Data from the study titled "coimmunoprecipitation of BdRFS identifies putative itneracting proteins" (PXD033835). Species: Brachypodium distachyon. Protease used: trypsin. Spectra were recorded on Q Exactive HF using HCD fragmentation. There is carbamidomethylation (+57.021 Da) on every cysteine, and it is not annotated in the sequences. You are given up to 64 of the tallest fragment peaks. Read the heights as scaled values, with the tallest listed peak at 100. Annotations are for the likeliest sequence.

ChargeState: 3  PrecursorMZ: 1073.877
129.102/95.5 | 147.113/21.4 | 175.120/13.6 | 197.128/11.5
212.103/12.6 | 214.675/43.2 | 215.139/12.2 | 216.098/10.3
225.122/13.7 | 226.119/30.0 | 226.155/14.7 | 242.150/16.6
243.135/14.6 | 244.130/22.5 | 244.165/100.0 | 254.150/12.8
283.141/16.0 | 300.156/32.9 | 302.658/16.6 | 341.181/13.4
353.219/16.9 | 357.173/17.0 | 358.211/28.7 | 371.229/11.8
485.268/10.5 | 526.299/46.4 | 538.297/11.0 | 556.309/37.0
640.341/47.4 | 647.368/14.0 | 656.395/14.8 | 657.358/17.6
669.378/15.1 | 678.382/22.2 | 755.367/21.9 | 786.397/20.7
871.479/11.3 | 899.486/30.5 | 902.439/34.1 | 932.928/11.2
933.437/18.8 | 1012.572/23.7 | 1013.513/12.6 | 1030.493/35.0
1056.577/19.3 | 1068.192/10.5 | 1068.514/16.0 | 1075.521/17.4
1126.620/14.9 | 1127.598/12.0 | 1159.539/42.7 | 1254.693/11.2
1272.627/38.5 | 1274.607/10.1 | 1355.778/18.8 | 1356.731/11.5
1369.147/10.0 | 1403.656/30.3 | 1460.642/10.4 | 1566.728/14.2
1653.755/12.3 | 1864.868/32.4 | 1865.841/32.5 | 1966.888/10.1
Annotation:
mz,ion
147.113,y(1) +K
244.165,y(2) +P
358.211,y(3) +N
526.299,y(5) +PA
640.341,y(6) +N
755.367,y(7) +D
902.439,y(8) +F
1030.493,y(9) +Q
1159.539,y(10) +E
1272.627,y(11) +L
1403.656,y(12) +M
1566.728,y(13) +Y
1653.755,y(14) +S
1864.868,y(16) +PN
932.928,y(16) 2+
242.150,b(3) +GAL
357.173,b(4) +D
485.268,b(5) +K
243.135,b(5) 2+
556.309,b(6) +A
657.358,b(7) +T
786.397,b(8) +E
899.486,b(9) +I
1012.572,b(10) +L
1126.620,b(11) +N
1254.693,b(12) +K
678.382,b(13) 2+ +T
129.102,y(1)-H2O
226.155,y(2)-H2O
341.181,y(3)-NH3
538.297,b(6)-H2O
669.378,b(13)-H2O 2+
1068.192,prec-NH3 3+
212.103,internal PN
244.130,internal DK
283.141,internal NPA
300.156,internal ALD
933.437,y(16) 2+ isotope
Possible identities:
1) GALDKATEILNKTPNSYMLEQFDNPANPK: high, 99%
Modified residues: none; Elemental formula: C141H223N37O47S; Monoisotopic mass: 3218.5918 Da; Share of listed intensity explained: 71%; Source protein: Cysteine synthase (LOC100839817, I1HC84); Location: 196-224; Organism: Brachypodium distachyon; Precursor neutral mass: 3218.609 Da; Order taken from the database: G1-L3, P14-N15, P25-A26